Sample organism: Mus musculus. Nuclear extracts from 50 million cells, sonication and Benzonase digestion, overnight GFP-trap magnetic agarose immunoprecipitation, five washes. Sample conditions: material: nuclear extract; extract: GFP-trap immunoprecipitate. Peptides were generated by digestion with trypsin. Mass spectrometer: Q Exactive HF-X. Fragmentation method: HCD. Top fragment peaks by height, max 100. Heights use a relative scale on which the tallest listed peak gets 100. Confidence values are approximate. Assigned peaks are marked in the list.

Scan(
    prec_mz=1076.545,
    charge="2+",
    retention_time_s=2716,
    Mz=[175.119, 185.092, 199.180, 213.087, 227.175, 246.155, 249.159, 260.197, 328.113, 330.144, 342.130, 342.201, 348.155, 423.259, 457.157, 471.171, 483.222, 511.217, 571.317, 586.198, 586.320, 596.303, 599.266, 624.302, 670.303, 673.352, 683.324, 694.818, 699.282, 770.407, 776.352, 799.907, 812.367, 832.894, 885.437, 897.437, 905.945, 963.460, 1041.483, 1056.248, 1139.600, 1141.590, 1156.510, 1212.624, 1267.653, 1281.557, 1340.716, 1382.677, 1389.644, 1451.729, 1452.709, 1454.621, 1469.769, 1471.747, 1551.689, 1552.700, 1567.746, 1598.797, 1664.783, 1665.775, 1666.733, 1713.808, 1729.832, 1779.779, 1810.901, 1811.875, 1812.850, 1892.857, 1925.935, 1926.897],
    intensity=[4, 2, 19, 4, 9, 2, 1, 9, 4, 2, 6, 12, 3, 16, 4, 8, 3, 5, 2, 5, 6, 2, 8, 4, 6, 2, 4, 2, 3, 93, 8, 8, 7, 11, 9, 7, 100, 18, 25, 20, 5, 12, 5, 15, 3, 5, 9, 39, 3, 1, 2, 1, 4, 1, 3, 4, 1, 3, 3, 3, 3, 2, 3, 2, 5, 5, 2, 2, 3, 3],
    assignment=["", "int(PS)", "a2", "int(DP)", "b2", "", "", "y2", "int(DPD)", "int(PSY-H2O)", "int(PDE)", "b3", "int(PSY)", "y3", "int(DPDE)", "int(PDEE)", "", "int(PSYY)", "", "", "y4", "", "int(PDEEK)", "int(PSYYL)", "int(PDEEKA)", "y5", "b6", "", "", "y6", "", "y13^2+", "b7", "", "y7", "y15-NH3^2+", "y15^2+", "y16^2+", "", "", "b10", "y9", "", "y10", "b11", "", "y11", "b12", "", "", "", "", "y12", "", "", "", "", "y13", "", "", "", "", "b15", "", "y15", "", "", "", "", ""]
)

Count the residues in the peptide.
18 residues long.

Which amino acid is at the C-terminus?
That is lysine (K).

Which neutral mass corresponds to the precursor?
M = (m/z − 1.00728) × 2 = 2151.075 Da.

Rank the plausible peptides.
IIDPDEEKAKQDPSYYLK (0.99)

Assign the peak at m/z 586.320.
That peak, m/z 586.320, is y4: the last 4 residues (YYLK), charge 1+.

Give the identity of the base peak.
The peak at m/z 905.945 is y15^2+: the last 15 residues (PDEEKAKQDPSYYLK), charge 2+.

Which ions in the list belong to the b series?
b2, b3, b6, b7, b10, b11, b12 and b15.